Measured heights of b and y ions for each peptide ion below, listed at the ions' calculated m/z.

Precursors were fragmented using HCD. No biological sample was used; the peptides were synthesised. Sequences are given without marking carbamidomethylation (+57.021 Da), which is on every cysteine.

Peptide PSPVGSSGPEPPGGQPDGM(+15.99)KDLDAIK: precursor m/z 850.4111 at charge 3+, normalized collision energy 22
(147.113 10) <y1> / (185.092 20) <b2> / (260.197 3) <y2> / (282.145 3) <b3> / (331.234 15) <y3>
(381.213 26) <b4> / (438.235 10) <b5> / (503.766 17) <y9^2> / (525.267 13) <b6> / (559.345 6) <y5>
(609.805 34) <y11^2> / (612.299 11) <b7> / (669.320 11) <b8> / (702.345 2) <y13^2> / (779.383 7) <y15^2>
(827.909 100) <y16^2> / (895.416 43) <b10> / (938.431 2) <b20^2> / (940.957 28) <y18^2> / (969.467 31) <y19^2>
(992.468 3) <b11> / (995.944 3) <b21^2> / (1006.524 4) <y9> / (1012.983 19) <y20^2> / (1056.499 11) <y21^2>
(1085.010 32) <y22^2> / (1110.000 7) <b23^2> / (1134.544 4) <y23^2> / (1145.518 3) <b24^2> / (1146.543 3) <b13>
(1183.071 18) <y24^2> / (1202.060 2) <b25^2> / (1203.564 3) <b14> / (1218.604 13) <y11> / (1226.587 3) <y25^2>
(1331.623 7) <b15> / (1557.758 2) <y15> / (1654.811 2) <y16>

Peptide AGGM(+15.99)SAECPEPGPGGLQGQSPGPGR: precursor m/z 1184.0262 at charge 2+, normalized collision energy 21
(175.119 7) <y1> / (232.140 1) <y2> / (329.193 10) <y3> / (333.123 4) <b4> / (386.215 3) <y4>
(420.155 3) <b5> / (483.267 81) <y5> / (491.192 9) <b6> / (570.299 39) <y6> / (620.234 33) <b7>
(681.350 3) <y15^2> / (698.358 4) <y7> / (755.379 31) <y8> / (780.265 49) <b8> / (794.397 3) <y17^2>
(874.413 10) <y18^2> / (877.318 3) <b9> / (883.438 18) <y9> / (938.934 4) <y19^2> / (974.453 4) <y20^2>
(996.522 3) <y10> / (1006.360 96) <b10> / (1017.969 8) <y21^2> / (1053.544 5) <y11> / (1091.486 3) <y22^2>
(1103.413 2) <b11> / (1119.997 12) <y23^2> / (1148.508 1) <y24^2> / (1160.435 15) <b12> / (1207.618 15) <y13>
(1264.639 4) <y14> / (1314.509 4) <b14> / (1361.692 100) <y15> / (1371.530 2) <b15> / (1484.615 7) <b16>
(1490.735 2) <y16> / (1587.787 35) <y17> / (1612.673 9) <b17> / (1669.694 2) <b18> / (1747.818 15) <y18>
(1797.753 9) <b19> / (1876.861 4) <y19> / (1884.785 13) <b20>

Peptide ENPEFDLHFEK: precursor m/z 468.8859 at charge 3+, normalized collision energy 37
(147.113 90) <y1> / (244.093 30) <b2> / (276.155 29) <y2> / (280.645 48) <y4^2> / (337.187 37) <y5^2>
(394.701 9) <y6^2> / (423.224 100) <y3> / (468.235 18) <y7^2> / (560.283 83) <y4> / (581.282 10) <y9^2>
(673.367 55) <y5> / (788.394 52) <y6> / (935.462 54) <y7> / (1064.505 43) <y8>

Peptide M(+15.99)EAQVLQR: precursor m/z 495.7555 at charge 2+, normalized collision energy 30
(175.119 17) <y1> / (277.085 37) <b2> / (303.178 20) <y2> / (348.122 26) <b3> / (357.716 1) <y6^2>
(416.262 48) <y3> / (476.181 8) <b4> / (515.330 42) <y4> / (575.249 4) <b5> / (643.389 67) <y5>
(714.426 100) <y6> / (843.468 22) <y7>

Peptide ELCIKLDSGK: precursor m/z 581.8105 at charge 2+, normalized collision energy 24
(147.113 81) <y1> / (243.134 32) <b2> / (291.166 100) <y3> / (403.165 27) <b3> / (406.193 24) <y4>
(460.747 98) <y8^2> / (517.289 34) <y9^2> / (519.277 45) <y5> / (647.372 70) <y6> / (760.456 44) <y7>
(1016.508 32) <b9>

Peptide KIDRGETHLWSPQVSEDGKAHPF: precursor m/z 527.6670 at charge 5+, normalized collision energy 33
(166.086 7) <y1> / (263.139 100) <y2> / (300.169 3) <y5^2> / (328.679 14) <y6^2> / (350.861 1) <b9^3>
(357.213 1) <b3> / (386.193 5) <y7^2> / (400.198 6) <y3> / (412.888 6) <b10^3> / (437.882 18) <y12^3>
(441.898 16) <b11^3> / (450.714 2) <y8^2> / (466.893 1) <y13^3> / (469.246 50) <b8^2> / (471.235 8) <y4>
(474.249 10) <b12^3> / (494.230 13) <y9^2> / (516.935 4) <b13^3> / (525.788 43) <b9^2> / (543.764 12) <y10^2>
(607.794 4) <y11^2> / (612.301 1) <y16^3> / (618.828 11) <b10^2> / (656.320 27) <y12^2> / (662.344 36) <b11^2>
(679.333 1) <b18^3> / (699.378 2) <b6> / (699.836 8) <y13^2> / (710.870 7) <b12^2> / (771.378 9) <y7>
(774.900 12) <b13^2> / (792.876 1) <y14^2> / (800.426 2) <b7> / (900.421 5) <y8> / (937.485 4) <b8>
(987.453 12) <y9> / (1086.521 6) <y10> / (1214.580 1) <y11>

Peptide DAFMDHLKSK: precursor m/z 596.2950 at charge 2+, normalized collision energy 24
(147.113 24) <y1> / (187.071 17) <b2> / (234.145 55) <y2> / (334.140 45) <b3> / (362.240 13) <y3>
(503.263 100) <y8^2> / (538.781 42) <y9^2> / (580.207 18) <b5> / (612.383 47) <y5> / (727.410 19) <y6>
(830.350 17) <b7> / (858.450 70) <y7> / (958.445 22) <b8> / (1045.477 19) <b9>

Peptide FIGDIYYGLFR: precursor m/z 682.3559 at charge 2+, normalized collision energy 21
(175.119 2) <y1> / (261.160 40) <b2> / (318.181 5) <b3> / (322.187 5) <y2> / (433.208 19) <b4>
(435.271 1) <y3> / (466.255 1) <y7^2> / (492.293 12) <y4> / (546.292 13) <b5> / (552.280 1) <y9^2>
(608.822 6) <y10^2> / (655.356 18) <y5> / (709.356 6) <b6> / (818.420 41) <y6> / (872.419 3) <b7>
(929.440 1) <b8> / (931.504 13) <y7> / (1042.524 1) <b9> / (1046.531 7) <y8> / (1103.552 100) <y9>
(1189.593 1) <b10> / (1216.636 2) <y10>

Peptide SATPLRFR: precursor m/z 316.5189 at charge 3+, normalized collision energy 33
(159.076 25) <b2> / (175.119 45) <y1> / (239.648 4) <y3^2> / (260.124 1) <b3> / (296.190 14) <y4^2>
(322.187 29) <y2> / (344.716 100) <y5^2> / (395.240 39) <y6^2> / (430.759 17) <y7^2> / (478.288 6) <y3>
(591.373 6) <y4> / (688.425 11) <y5>

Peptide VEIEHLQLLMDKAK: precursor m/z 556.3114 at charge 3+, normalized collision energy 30
(147.113 7) <y1> / (173.626 1) <y3^2> / (218.150 10) <y2> / (229.118 47) <b2> / (296.660 2) <y5^2>
(304.656 1) <b5^2> / (342.202 2) <b3> / (346.245 14) <y3> / (353.202 4) <y6^2> / (361.198 1) <b6^2>
(409.744 1) <y7^2> / (425.227 8) <b7^2> / (461.272 12) <y4> / (471.245 1) <b4> / (473.773 1) <y8^2>
(481.769 2) <b8^2> / (530.315 1) <y9^2> / (538.311 1) <b9^2> / (592.312 32) <y5> / (598.845 35) <y10^2>
(608.304 4) <b5> / (663.366 23) <y11^2> / (705.396 21) <y6> / (719.908 100) <y12^2> / (725.392 1) <b12^2>
(760.911 1) <b13^2> / (784.429 69) <y13^2> / (818.480 14) <y7> / (849.446 11) <b7> / (946.539 11) <y8>
(962.531 9) <b8> / (1059.623 11) <y9> / (1075.615 2) <b9> / (1196.682 3) <y10> / (1206.655 1) <b10>
(1325.725 1) <y11>

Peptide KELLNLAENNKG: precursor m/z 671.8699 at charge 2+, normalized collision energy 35
(204.134 98) <y2> / (258.145 61) <b2> / (318.177 36) <y3> / (356.224 15) <b6^2> / (371.229 100) <b3>
(432.220 60) <y4> / (484.313 59) <b4> / (513.285 5) <b9^2> / (561.263 44) <y5> / (598.356 31) <b5>
(632.300 72) <y6> / (711.440 54) <b6> / (745.384 40) <y7> / (782.477 34) <b7> / (859.427 62) <y8>
(911.520 27) <b8> / (972.511 46) <y9> / (1025.563 19) <b9> / (1085.595 36) <y10> / (1139.605 16) <b10>
(1214.638 20) <y11>

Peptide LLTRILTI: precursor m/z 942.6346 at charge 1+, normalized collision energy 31
(227.175 9) <b2> / (328.223 6) <b3> / (484.324 25) <b4> / (597.408 6) <b5> / (615.419 3) <y5>
(710.492 8) <b6> / (716.466 4) <y6> / (811.540 10) <b7> / (829.551 100) <y7>

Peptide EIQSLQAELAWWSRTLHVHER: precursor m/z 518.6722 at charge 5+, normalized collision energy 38
(175.119 35) <y1> / (221.114 6) <y3^2> / (243.134 13) <b2> / (270.648 7) <y4^2> / (304.162 9) <y2>
(339.178 15) <y5^2> / (371.193 13) <b3> / (378.876 2) <y9^3> / (440.902 5) <y10^3> / (441.220 47) <y3>
(446.243 1) <y7^2> / (458.225 18) <b4> / (502.929 14) <y11^3> / (524.294 5) <y8^2> / (526.608 22) <y12^3>
(540.289 33) <y4> / (564.302 9) <y13^3> / (567.810 36) <y9^2> / (571.309 3) <b5> / (607.317 3) <y14^3>
(660.850 100) <y10^2> / (677.348 21) <y5> / (699.367 3) <b6> / (753.889 75) <y11^2> / (789.408 96) <y12^2>
(845.950 31) <y13^2> / (891.480 7) <y7> / (910.471 10) <y14^2> / (945.990 6) <y15^2>

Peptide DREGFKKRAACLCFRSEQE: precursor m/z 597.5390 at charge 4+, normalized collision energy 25
(148.060 50) <y1> / (276.119 5) <y2> / (440.559 6) <b11^3> / (478.254 20) <b12^3> / (531.598 27) <b13^3>
(580.620 6) <b14^3> / (632.654 9) <b15^3> / (648.295 9) <y5> / (661.665 4) <b16^3> / (704.679 59) <b17^3>
(716.878 9) <b12^2> / (747.365 100) <b18^3> / (795.363 7) <y6> / (955.394 5) <y7>